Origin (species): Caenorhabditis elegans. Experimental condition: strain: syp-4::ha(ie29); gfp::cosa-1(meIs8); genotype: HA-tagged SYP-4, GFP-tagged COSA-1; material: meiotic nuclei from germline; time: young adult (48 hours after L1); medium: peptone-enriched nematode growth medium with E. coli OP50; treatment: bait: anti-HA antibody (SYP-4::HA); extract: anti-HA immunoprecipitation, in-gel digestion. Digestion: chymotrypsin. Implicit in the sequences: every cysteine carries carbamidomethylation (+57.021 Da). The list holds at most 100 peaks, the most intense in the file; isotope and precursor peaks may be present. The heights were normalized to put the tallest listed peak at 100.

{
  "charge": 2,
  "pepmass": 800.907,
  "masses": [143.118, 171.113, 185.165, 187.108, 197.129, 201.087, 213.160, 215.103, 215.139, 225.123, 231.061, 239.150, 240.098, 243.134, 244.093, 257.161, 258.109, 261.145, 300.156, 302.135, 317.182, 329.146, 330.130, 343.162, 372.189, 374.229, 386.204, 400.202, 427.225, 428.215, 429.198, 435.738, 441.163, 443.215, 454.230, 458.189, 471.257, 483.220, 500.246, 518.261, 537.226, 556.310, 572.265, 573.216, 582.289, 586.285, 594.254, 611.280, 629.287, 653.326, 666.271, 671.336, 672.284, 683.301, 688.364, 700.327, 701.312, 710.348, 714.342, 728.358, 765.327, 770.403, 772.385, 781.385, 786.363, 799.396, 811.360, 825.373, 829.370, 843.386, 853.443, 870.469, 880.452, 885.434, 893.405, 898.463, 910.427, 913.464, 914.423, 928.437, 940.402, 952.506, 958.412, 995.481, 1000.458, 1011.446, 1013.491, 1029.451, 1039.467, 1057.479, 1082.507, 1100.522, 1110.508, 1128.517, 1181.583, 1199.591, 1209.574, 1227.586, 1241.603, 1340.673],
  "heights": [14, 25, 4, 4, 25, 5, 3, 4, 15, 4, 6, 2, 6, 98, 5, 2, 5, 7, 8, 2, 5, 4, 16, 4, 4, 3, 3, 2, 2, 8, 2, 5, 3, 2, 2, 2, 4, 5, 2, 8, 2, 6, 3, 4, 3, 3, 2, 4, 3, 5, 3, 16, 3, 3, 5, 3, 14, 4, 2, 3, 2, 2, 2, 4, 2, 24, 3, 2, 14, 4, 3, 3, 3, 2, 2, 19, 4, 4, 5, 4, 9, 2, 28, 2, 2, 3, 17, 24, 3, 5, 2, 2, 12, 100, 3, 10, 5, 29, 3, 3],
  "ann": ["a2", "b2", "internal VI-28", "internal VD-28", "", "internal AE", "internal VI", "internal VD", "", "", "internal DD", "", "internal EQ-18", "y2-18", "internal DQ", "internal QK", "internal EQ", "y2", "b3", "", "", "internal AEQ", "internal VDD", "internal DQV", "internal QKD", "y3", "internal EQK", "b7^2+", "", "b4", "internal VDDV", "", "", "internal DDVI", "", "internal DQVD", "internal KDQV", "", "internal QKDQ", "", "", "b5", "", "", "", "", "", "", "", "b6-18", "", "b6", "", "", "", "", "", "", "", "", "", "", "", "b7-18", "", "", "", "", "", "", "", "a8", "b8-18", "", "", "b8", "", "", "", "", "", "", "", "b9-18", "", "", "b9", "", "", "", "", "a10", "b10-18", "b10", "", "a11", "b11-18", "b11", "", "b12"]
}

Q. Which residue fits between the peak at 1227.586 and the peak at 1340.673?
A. Peak-to-peak difference 113.087; matches leucine or isoleucine (L/I), residue mass 113.084.

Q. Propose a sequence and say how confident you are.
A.
* VAEQKDQVDDVIEL (prob. 0.99)